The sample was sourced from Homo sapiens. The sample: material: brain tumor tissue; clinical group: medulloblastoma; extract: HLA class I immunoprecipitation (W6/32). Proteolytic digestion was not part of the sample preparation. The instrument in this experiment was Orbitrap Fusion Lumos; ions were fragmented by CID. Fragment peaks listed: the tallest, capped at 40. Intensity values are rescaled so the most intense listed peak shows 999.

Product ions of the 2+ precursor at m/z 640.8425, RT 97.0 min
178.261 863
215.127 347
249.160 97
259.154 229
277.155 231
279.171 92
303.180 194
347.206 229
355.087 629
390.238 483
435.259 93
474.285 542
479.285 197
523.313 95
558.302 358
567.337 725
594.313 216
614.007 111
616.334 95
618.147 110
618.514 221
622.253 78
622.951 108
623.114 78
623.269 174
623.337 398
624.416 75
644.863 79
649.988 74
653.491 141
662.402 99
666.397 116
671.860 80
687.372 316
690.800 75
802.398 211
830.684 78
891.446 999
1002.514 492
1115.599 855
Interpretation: IYLPEADSILF
How sure: confident
Modifications: none
Theoretical neutral mass: 1279.6700 Da
Explained intensity: 40%
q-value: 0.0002
Source protein: Guanylate cyclase soluble subunit beta-1 (GUCY1B1, Q02153)
Residues: 311-321
Organism: Homo sapiens
Order not fixed by the main ion series: I1-Y2, P4-E5, S8-I9
Peak assignments: 249.16 (a2) | 277.16 (b2) | 279.17 (y2) | 390.24 (b3) | 479.29 (y4) | 594.31 (y5) | 616.33 (b5) | 687.37 (b6) | 802.40 (b7) | 891.45 (y8) | 1002.51 (b9) | 1115.60 (b10)